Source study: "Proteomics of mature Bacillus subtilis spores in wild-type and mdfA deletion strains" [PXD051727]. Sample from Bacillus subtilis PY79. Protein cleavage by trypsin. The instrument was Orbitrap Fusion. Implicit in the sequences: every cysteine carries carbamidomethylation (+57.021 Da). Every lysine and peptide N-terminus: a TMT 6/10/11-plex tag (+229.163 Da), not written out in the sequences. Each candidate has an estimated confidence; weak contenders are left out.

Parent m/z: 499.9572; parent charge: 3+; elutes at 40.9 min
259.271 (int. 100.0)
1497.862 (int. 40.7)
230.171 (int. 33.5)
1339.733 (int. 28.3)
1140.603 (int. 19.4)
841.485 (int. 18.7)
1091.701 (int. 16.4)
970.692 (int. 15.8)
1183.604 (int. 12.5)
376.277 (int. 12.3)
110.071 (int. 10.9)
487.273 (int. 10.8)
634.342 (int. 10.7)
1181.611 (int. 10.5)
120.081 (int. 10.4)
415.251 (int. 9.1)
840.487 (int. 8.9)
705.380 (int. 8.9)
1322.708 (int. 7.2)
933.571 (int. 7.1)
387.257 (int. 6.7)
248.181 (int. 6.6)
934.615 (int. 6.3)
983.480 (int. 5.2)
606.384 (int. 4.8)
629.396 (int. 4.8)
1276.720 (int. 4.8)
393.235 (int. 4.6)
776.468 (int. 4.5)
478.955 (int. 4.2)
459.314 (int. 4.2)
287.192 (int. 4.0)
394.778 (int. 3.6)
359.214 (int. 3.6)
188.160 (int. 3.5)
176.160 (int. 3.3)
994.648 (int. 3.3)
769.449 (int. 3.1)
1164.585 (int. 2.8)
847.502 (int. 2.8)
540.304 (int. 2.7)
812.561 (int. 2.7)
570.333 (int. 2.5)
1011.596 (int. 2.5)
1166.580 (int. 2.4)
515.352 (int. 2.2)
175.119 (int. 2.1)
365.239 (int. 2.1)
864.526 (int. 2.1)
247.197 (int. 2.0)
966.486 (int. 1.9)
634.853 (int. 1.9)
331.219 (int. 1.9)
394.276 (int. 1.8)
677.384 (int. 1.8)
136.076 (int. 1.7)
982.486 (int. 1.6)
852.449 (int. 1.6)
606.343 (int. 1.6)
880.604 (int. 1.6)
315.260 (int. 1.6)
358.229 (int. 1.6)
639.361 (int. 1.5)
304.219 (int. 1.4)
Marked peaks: prec 1497.862; intact tag 230.171; y1 376.277; b2 487.273; b3 634.342; immonium F 120.081; b4 705.380; y3-NH3 629.396; y4-NH3 776.468; b1 359.214; y5-NH3 847.502; y7++ 570.333; y6 1011.596; y2-NH3 515.352; y5 864.526; b6 966.486; a1 331.219; a4 677.384; b5 852.449; a3 606.343
Putative IDs:
1. EQFAFNRK 99%
Mods: only the fixed ones | Calculated mass: 1496.8505 Da | Precursor mass error: -0.5 ppm | Share of listed intensity explained: 31% | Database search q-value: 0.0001 | Protein: Putative oligopeptide transport ATP-binding protein YkfD (ykfD, C0SP98)